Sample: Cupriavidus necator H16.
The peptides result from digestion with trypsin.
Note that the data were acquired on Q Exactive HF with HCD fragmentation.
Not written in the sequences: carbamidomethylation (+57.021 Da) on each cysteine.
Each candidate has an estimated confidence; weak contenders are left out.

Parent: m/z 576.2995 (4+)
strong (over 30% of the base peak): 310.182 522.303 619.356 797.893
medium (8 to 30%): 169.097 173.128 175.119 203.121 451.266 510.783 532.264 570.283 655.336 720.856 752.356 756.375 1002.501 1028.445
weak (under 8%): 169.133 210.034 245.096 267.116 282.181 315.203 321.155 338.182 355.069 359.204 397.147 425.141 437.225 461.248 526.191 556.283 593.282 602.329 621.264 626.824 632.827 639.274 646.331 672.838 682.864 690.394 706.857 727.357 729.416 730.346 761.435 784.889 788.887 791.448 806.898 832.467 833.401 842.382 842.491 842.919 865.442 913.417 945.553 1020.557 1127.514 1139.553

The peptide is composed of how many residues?
21 residues in total.

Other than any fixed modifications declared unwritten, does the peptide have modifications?
Yes, namely deamidation on N1.

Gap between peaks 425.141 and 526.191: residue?
Spacing 101.050 -> threonine (T), residue mass 101.048.

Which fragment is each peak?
[(175.119, "y1 +R"), (338.182, "y2 +Y"), (451.266, "y3 +L"), (522.303, "y4 +A"), (619.356, "y5 +P"), (310.182, "y5^2"), (690.394, "y6 +A"), (791.448, "y7 +T"), (425.141, "b4"), (526.191, "b5 +T"), (639.274, "b6 +L"), (752.356, "b7 +L"), (865.442, "b8 +I"), (1002.501, "b9 +H"), (1139.553, "b10 +H"), (570.283, "b10^2"), (626.824, "b11^2 +I"), (655.336, "b12^2 +G"), (437.225, "b12^3"), (720.856, "b13^2 +M"), (756.375, "b14^2 +A"), (806.898, "b15^2 +T"), (321.155, "y2-NH3"), (602.329, "y5-NH3"), (621.264, "b6-H2O"), (646.331, "b12-H2O^2"), (797.893, "b15-H2O^2"), (397.147, "a4"), (169.097, "AP internal"), (282.181, "PAL internal")]

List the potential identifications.
1. N[Deamidated]DGHTLLIHHIGMATAPALYR 95%

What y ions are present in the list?
y1, y2, y3, y4, y5, y6 and y7.

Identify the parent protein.
Probable extra-cytoplasmic solute receptor (H16_A0198, Q0KF71), residues 87 to 107.

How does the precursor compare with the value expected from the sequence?
Referenced to the computed m/z of 576.2995, the error is 0.0 ppm.

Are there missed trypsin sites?
Missed sites: 0.